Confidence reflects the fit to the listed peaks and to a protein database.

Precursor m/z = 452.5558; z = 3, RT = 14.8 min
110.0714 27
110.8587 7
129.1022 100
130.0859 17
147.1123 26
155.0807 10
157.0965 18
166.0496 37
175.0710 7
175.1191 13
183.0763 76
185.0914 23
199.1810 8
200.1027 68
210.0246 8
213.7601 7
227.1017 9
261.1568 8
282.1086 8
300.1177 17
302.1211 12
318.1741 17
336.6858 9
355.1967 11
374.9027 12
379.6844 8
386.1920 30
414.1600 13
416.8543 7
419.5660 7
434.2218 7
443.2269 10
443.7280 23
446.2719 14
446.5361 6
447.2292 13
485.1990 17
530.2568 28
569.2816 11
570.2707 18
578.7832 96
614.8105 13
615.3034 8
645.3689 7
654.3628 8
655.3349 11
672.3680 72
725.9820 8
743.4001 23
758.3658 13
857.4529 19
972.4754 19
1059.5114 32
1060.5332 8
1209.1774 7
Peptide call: AQPSDNAPEKGNK (very high)
Formula: C55H90N18O22; Calculated mass: 1354.6477 Da; Precursor mass error: -1.6 ppm; Share of listed intensity explained: 72%; Backbone bonds with an ion: 10 of 12; Taxon: Mus musculus; Measured neutral mass: 1354.646 Da
Peak labels:
| m/z | ion |
|---|---|
| 129.1022 | y1-H2O |
| 130.0859 | y1-NH3 |
| 147.1123 | y1 |
| 157.0965 | int(PS-CO) |
| 183.0763 | b2-NH3 |
| 185.0914 | int(PS) |
| 200.1027 | b2 |
| 227.1017 | int(PE) |
| 261.1568 | y2 |
| 282.1086 | int(PSD-H2O) |
| 300.1177 | int(PSD) |
| 318.1741 | y3 |
| 336.6858 | y6++ |
| 355.1967 | int(PEK) |
| 386.1920 | y11+++ |
| 414.1600 | int(PSDN) |
| 446.2719 | y4 |
| 485.1990 | int(PSDNA) |
| 530.2568 | y10++ |
| 570.2707 | y11-NH3++ |
| 578.7832 | y11++ |
| 654.3628 | y6-H2O |
| 655.3349 | y6-NH3 |
| 672.3680 | y6 |
| 743.4001 | y7 |
| 857.4529 | y8 |
| 972.4754 | y9 |
| 1059.5114 | y10 |

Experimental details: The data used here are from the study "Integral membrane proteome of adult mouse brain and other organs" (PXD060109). The sample comes from Mus musculus. Sample details: genotype: wild type; material: forebrain; extract: integral membrane fraction (carbonate-extracted); time: adult. Protease used: trypsin.